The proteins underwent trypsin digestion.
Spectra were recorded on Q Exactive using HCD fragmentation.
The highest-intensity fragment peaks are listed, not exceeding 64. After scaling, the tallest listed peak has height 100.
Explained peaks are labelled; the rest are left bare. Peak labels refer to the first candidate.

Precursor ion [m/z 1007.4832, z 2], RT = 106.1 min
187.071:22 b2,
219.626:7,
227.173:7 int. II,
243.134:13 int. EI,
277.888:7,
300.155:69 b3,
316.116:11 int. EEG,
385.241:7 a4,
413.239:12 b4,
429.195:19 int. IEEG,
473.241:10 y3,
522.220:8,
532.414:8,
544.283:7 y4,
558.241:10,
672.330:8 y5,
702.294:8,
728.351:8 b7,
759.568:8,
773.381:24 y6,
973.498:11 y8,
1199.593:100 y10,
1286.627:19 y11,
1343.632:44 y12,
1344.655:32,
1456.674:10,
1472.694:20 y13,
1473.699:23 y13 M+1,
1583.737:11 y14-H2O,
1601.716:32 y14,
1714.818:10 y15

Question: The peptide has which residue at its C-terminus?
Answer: That is lysine (K).

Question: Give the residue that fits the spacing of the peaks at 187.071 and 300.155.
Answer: The spacing of 113.084 matches leucine or isoleucine (L/I), whose residue mass is 113.084.

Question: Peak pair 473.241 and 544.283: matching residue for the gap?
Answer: Gap of 71.042 observed, consistent with residue mass 71.037 for alanine (A).

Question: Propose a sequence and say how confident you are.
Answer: GEIIEEGSPETVTQAYYK (confident)

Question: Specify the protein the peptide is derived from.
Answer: ABC transporter (abcT4, O67181), residues 218 to 235.